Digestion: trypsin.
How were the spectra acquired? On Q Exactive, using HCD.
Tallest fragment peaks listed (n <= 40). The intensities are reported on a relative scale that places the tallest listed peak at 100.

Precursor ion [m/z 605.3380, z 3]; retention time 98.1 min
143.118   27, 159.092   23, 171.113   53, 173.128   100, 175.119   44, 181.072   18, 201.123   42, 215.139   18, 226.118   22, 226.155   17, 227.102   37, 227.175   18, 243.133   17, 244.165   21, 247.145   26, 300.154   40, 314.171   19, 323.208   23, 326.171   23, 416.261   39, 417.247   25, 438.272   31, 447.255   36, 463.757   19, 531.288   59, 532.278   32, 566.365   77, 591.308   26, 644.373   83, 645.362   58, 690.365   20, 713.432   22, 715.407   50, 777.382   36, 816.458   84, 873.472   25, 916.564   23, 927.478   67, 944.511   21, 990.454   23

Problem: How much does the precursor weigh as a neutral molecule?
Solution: Using (m/z − 1.00728) × 3, the mass is 1812.992 Da.

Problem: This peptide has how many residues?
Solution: The peptide has 17 residues.

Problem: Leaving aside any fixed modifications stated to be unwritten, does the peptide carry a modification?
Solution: No, none.

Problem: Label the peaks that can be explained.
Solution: 175.119: y1; 416.261: y3; 531.288: y4; 644.373: y5; 715.407: y6; 816.458: y7; 944.511: y8; 171.113: b2; 300.154: b3; 463.757: y8-H2O²⁺; 143.118: a2; 173.128: int(LS-CO); 201.123: int(LS); 215.139: int(EL-CO); 227.175: int(LL); 243.133: int(EL); 314.171: int(AEL)

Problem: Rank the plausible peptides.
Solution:
* VAELLSSGLQTAIDQIR	99%

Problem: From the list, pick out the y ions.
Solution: y1, y3, y4, y5, y6, y7 and y8.

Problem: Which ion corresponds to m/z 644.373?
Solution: Ion: y5. m/z: 644.373. Corresponds to the last 5 residues (IDQIR), charge 1+.